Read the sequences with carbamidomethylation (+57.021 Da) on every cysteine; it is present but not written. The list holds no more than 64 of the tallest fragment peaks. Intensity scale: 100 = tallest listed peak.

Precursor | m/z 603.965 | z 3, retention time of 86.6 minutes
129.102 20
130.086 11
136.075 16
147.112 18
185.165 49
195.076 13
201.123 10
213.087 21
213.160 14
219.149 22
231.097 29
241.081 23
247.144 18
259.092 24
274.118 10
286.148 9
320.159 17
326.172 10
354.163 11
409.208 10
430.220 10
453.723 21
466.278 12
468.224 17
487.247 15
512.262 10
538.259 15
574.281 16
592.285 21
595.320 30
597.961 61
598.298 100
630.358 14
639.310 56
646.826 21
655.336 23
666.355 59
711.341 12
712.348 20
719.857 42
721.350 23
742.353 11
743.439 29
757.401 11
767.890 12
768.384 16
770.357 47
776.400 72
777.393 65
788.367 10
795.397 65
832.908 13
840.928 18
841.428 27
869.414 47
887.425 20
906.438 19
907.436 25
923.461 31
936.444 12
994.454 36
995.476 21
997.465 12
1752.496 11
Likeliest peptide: EEIERMVQEAERYK - 0.99
Molecular formula: C76H124N22O27S
Observed mass: 1808.873 Da
Order not shown by the fragments: R5-M6, R12-Y13
Explained peaks: y1-H2O (129.10); y1-NH3 (130.09); imm(Y) (136.08); y1 (147.11); a2 (231.10); b2-H2O (241.08); b2 (259.09); b5-H2O^2 (320.16); b3-H2O (354.16); y7-NH3^2 (453.72); y3 (466.28); y4 (595.32); precursor-H2O^3 (597.96); precursor-H2O^3 iso1 (598.30); b5-H2O (639.31); y10-NH3^2 (646.83); y10^2 (655.34); y5 (666.36); y11-NH3^2 (711.34); y11^2 (719.86); b12-NH3^2 (742.35); y12-NH3^2 (767.89); b6-H2O (770.36); y12^2 (776.40); y6-H2O (777.39); b6 (788.37); y6 (795.40); y13^2 (840.93); y13^2 iso1 (841.43); b7-H2O (869.41); b7 (887.43); y7-NH3 (906.44); y7 (923.46); b8-H2O (997.47)

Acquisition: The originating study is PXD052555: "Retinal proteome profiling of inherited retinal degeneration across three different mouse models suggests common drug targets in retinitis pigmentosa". The sample material stems from Mus musculus. Conditions of this sample: material: retina; genotype: wild type; health: healthy; time: postnatal day 38; setting: dark rearing to postnatal day 28, then cyclic light rearing for 9 days; sex: female. The proteins underwent trypsin digestion. The mass spectrometer used was Q Exactive, with HCD as the fragmentation method.